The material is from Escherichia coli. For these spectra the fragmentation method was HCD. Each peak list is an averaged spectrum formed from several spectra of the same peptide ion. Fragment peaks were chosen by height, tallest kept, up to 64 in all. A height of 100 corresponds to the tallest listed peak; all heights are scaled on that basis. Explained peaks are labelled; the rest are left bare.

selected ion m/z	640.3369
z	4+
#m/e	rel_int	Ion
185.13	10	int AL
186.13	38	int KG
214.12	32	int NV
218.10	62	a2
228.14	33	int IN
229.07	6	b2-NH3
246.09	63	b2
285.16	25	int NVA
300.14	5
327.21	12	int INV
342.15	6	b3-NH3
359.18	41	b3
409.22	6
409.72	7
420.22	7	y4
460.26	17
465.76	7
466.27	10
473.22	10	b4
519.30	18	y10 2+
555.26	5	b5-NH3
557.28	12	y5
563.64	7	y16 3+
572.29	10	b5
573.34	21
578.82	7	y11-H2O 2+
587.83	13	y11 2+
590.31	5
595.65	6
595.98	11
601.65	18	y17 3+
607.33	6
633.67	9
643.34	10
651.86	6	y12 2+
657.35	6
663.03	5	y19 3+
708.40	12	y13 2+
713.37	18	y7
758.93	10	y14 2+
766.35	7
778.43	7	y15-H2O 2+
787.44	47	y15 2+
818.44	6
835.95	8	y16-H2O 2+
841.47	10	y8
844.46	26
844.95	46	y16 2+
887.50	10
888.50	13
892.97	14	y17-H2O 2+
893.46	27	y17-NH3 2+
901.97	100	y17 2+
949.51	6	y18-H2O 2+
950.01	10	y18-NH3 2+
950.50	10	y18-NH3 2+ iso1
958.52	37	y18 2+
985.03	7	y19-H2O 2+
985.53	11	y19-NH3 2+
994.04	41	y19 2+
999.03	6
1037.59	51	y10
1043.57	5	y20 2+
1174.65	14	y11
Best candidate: NMINVALNN[Deamidated]GTLQHPVKGVHTGSR
ID confidence: likely, 80%
Next best: NMINVALN[Deamidated]NGTLQHPVKGVHTGSR (unlikely, 20%)
The peaks do not settle the modification site.
Source protein: Small ribosomal subunit protein uS5 (rpsE, P0A7W1)
Protein positions: 70-93
Protein's organism: Escherichia coli